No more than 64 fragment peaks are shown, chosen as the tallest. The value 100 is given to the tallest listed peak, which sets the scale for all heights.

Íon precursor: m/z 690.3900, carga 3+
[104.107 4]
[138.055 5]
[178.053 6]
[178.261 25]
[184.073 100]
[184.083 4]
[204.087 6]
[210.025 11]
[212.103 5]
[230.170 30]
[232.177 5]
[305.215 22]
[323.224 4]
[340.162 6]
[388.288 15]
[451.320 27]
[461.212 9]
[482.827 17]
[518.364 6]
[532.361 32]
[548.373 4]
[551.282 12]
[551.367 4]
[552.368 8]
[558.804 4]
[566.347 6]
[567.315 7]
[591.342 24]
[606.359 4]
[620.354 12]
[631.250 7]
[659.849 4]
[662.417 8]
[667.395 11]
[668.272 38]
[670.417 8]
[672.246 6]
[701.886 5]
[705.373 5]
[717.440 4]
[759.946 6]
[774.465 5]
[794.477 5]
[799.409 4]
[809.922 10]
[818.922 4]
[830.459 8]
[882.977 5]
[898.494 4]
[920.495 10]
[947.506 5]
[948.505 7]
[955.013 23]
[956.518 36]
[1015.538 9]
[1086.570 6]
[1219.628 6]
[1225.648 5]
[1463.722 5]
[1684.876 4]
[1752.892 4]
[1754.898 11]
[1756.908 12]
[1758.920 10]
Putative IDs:
* [TMTpro]-MDK[TMTpro]AGQYTDK[TMTpro]: 99%
Elemental formula: C72[13C]21H152N16[15N]6O27S
Theoretical neutral mass: 2068.1445 Da
Cleavages seen: 7 of 9
Source protein: Complement C3 (C3, P01027)
Position in protein: 679-688
Order taken from the database: M1-D2, G5-Q6
Explained peaks:
[104.107 4] "n/a"
[138.055 5] "n/a"
[178.053 6] "n/a"
[178.261 25] "n/a"
[184.073 100] "n/a"
[184.083 4] "n/a"
[204.087 6] "n/a"
[210.025 11] "n/a"
[212.103 5] "n/a"
[230.170 30] "n/a"
[232.177 5] "n/a"
[305.215 22] "tag ion"
[323.224 4] "n/a"
[340.162 6] "n/a"
[388.288 15] "n/a"
[451.320 27] "y(1)"
[461.212 9] "n/a"
[482.827 17] "n/a"
[518.364 6] "n/a"
[532.361 32] "n/a"
[548.373 4] "n/a"
[551.282 12] "b(2)"
[551.367 4] "n/a"
[552.368 8] "n/a"
[558.804 4] "n/a"
[566.347 6] "y(2)"
[567.315 7] "n/a"
[591.342 24] "n/a"
[606.359 4] "n/a"
[620.354 12] "b(6)^2"
[631.250 7] "n/a"
[659.849 4] "n/a"
[662.417 8] "n/a"
[667.395 11] "y(3)"
[668.272 38] "n/a"
[670.417 8] "n/a"
[672.246 6] "n/a"
[701.886 5] "b(7)^2"
[705.373 5] "n/a"
[717.440 4] "n/a"
[759.946 6] "y(8)^2"
[774.465 5] "n/a"
[794.477 5] "n/a"
[799.409 4] "n/a"
[809.922 10] "b(9)^2"
[818.922 4] "n/a"
[830.459 8] "y(4)"
[882.977 5] "n/a"
[898.494 4] "n/a"
[920.495 10] "n/a"
[947.506 5] "n/a"
[948.505 7] "n/a"
[955.013 23] "n/a"
[956.518 36] "n/a"
[1015.538 9] "y(6)"
[1086.570 6] "y(7)"
[1219.628 6] "n/a"
[1225.648 5] "n/a"
[1463.722 5] "n/a"
[1684.876 4] "n/a"
[1752.892 4] "n/a"
[1754.898 11] "n/a"
[1756.908 12] "n/a"
[1758.920 10] "n/a"

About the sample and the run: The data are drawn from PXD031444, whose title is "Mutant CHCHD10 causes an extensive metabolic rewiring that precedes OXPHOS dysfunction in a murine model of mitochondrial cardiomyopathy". Source species: Mus musculus. Sample conditions: material: heart. Proteolysis: trypsin. Acquired on Orbitrap Fusion Lumos with HCD.